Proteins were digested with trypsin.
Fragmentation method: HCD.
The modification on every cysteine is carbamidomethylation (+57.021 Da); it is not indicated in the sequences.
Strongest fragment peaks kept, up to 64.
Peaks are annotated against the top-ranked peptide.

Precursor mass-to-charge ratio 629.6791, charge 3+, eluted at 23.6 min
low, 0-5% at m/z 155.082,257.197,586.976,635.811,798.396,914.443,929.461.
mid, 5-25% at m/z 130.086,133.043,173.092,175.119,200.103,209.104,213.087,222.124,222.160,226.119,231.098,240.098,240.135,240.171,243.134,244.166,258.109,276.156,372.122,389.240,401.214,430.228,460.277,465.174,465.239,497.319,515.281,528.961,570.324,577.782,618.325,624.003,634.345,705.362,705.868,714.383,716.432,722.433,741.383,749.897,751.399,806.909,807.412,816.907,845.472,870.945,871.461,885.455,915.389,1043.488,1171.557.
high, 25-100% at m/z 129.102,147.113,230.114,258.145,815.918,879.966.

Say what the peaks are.
147.11	y1 +K
276.16	y2 +E
389.24	y3 +L
460.28	y4 +A
716.43	y6 +KQ
845.47	y7 +E
751.40	y12 2+
815.92	y13 2+ +E
879.97	y14 2+ +K
586.98	y14 3+
257.20	b2 +KK
129.10	b2 2+
515.28	b4 +EE
258.15	b4 2+
929.46	b7 +REE
465.24	b7 2+
714.38	b11 2+
749.90	b12 2+ +A
130.09	y1-NH3
570.32	y5-H2O
806.91	y13-H2O 2+
807.41	y13-NH3 2+
871.46	y14-NH3 2+
240.17	b2-NH3
705.87	b11-NH3 2+
741.38	b12-NH3 2+
624.00	precursor-NH3 3+
200.10	internal QA
243.13	internal EI

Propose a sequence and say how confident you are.
KKEEREEIEKQALEK
P(correct): 99%